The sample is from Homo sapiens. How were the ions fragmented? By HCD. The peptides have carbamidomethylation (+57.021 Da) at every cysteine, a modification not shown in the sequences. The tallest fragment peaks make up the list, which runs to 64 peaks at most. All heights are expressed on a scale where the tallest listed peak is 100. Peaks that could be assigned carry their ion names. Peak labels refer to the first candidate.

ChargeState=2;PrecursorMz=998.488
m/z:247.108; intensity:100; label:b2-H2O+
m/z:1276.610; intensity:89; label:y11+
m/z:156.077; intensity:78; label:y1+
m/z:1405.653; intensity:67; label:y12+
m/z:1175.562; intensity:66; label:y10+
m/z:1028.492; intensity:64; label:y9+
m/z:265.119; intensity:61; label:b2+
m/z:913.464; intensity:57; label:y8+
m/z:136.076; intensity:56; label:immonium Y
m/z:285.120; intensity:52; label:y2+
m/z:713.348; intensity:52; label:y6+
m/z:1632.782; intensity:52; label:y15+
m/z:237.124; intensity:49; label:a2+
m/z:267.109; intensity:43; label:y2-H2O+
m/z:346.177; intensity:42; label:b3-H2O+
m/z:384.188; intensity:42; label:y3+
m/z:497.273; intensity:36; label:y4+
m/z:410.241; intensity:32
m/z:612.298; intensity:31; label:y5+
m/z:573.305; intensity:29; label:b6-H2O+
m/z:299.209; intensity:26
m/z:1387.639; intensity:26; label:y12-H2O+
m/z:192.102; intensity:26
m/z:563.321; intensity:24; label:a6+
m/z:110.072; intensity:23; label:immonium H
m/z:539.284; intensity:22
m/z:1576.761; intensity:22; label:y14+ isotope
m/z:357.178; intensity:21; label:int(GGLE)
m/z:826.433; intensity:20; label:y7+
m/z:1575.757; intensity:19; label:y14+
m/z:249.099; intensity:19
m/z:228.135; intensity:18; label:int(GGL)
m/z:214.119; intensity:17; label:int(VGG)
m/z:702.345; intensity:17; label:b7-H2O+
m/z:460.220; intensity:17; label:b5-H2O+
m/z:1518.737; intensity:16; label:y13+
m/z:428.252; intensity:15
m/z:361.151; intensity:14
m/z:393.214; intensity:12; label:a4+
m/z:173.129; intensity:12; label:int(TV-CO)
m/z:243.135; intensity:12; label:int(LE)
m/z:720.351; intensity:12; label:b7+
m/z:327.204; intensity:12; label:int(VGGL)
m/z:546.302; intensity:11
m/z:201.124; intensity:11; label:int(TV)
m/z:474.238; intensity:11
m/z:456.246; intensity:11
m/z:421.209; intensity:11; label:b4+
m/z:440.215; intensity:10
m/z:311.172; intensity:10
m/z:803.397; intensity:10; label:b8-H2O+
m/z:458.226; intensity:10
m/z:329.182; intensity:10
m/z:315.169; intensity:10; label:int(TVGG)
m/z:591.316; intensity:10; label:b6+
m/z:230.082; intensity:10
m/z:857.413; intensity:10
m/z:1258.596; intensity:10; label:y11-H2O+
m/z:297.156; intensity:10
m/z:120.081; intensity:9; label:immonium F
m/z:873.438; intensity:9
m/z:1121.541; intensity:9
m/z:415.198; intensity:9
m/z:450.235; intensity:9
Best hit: YTVGGLETFDSLTDLVEH, probability 99%
Molecular formula: C89H134N20O32
Intensity explained: 83%
From protein: Tyrosine-protein phosphatase non-receptor type 6 (PTPN6, P29350)
Protein's organism: Homo sapiens
Measured neutral mass: 1994.961 Da
Residues the ladder does not order: Y1-T2